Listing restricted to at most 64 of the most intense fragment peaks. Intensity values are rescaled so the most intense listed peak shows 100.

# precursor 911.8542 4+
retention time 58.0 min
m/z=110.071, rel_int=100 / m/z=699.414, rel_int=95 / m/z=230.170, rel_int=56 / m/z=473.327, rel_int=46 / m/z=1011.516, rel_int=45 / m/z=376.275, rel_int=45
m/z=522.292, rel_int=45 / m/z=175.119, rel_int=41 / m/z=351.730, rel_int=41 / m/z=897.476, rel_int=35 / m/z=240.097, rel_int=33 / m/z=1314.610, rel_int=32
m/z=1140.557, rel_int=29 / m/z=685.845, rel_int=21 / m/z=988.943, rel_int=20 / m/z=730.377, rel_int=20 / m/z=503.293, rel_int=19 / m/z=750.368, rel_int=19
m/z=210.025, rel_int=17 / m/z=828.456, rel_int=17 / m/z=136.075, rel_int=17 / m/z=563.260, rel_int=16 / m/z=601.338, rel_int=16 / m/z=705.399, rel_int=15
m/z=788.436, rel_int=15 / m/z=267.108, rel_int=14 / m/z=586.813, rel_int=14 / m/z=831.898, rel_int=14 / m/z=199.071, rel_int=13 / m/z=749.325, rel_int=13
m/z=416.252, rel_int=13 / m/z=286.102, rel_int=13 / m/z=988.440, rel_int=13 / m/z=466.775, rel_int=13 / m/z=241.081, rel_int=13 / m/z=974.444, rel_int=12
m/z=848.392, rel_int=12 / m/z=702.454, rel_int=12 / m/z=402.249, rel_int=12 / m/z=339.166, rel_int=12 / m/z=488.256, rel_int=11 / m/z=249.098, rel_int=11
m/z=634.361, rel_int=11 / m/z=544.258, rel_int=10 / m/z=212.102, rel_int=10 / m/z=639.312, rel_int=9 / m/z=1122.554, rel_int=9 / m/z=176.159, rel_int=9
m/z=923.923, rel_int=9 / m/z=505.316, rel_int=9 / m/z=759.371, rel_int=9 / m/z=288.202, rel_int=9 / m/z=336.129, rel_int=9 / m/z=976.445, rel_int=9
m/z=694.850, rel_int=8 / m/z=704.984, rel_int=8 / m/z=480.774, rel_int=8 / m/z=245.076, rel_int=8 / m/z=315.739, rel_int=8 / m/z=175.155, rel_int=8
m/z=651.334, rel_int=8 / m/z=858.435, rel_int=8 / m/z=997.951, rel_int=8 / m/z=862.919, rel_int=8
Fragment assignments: y(1) +R 175.12; y(2) +I 288.20; y(3) +N 402.25; y(4) +T 503.29; y(6) +PV 699.41; y(7) +E 828.46; b(2) +(+229.16)-K(+229.16)D 702.45; b(2)^2 351.73; b(3)^2 +E 416.25; b(4)^2 +E 480.77; y(8)-H3PO4 897.48; y(9)-H3PO4 1011.52; y(10)-H3PO4 1140.56; y(11)-H3PO4^2 639.31; b(5)-H3PO4^2 522.29; b(6)-H3PO4^2 586.81; b(7)-H3PO4^2 651.33; b(8)-H3PO4^2 694.85; b(9)-H3PO4^2 759.37; DE internal 245.08; EH-H2O internal 249.10; EH internal 267.11; immonium H 110.07; immonium Y 136.08; tag ion 230.17
ID: (+229.16)-K(+229.16)DEET(+79.97)EESEY(+79.97)DS(+79.97)EHENS(+79.97)EPVTNIR (0.95)
Formula: C132[13C]8H220N34[15N]2O69P4 | Precursor mass error: -2.6 ppm | Source protein: Pericentriolar material 1 protein (PCM1, Q15154) | Residues: 526-549 | Species: Homo sapiens | Observed mass: 3643.388 Da

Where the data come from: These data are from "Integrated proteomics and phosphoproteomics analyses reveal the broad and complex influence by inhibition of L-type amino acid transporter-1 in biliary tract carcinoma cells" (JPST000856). Taxon: Homo sapiens. Conditions of this sample: strain: KKU-100; material: biliary tract cancer cells; extract: IMAC phosphopeptide enrichment. Protein digestion was performed with trypsin. The data come from Q Exactive.